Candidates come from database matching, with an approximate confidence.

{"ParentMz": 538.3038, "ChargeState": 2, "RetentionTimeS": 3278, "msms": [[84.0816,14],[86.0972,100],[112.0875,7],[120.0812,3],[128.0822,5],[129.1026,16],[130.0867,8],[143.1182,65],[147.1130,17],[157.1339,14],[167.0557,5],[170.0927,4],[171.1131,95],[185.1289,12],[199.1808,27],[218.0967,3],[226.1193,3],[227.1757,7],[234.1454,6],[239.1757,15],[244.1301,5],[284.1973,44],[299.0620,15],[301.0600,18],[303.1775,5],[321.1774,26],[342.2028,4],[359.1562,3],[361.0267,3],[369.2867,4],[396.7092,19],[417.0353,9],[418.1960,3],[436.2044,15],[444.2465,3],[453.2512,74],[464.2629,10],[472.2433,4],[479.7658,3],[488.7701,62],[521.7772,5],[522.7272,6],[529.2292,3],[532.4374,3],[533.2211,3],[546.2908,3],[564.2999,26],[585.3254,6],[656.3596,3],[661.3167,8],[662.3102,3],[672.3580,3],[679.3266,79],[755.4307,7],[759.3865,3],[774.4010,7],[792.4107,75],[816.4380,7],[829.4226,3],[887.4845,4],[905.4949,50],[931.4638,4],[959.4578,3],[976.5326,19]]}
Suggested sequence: VALIDKDSSK (0.99)
Modifications: none | Calculated monoisotopic mass: 1074.5921 Da | Matched intensity: 85% | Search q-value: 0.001 | Peptide ends: one end was not made by the enzyme
Ion assignments: 84.0816 (imm. K-NH3), 86.0972 (imm. L/I), 129.1026 (y1-H2O), 130.0867 (y1-NH3), 143.1182 (a2), 147.1130 (y1), 157.1339 (AL-CO internal), 171.1131 (b2), 185.1289 (AL internal), 199.1808 (LI-CO internal), 227.1757 (LI internal), 234.1454 (y2), 244.1301 (DK internal), 284.1973 (b3), 321.1774 (y3), 342.2028 (LID internal), 359.1562 (DKD internal), 396.7092 (y7++), 418.1960 (y4-H2O), 436.2044 (y4), 444.2465 (y8-H2O++), 453.2512 (y8++), 472.2433 (IDKD internal), 479.7658 (y9-H2O++), 488.7701 (y9++), 546.2908 (y5-H2O), 564.2999 (y5), 661.3167 (y6-H2O), 679.3266 (y6), 755.4307 (b7), 774.4010 (y7-H2O), 792.4107 (y7), 887.4845 (y8-H2O), 905.4949 (y8), 976.5326 (y9)

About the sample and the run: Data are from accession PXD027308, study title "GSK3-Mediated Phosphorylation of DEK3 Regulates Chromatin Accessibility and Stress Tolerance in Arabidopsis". organism=Arabidopsis thaliana. Experimental condition: material: seedling nuclei; time: 10 days old; genotype: DEK3-GFP wild type; treatment: GFP immunoprecipitation; extract: anti-GFP pull-down of cross-linked nuclear extract. Protease for the digest: trypsin. Acquisition: HCD on Q Exactive.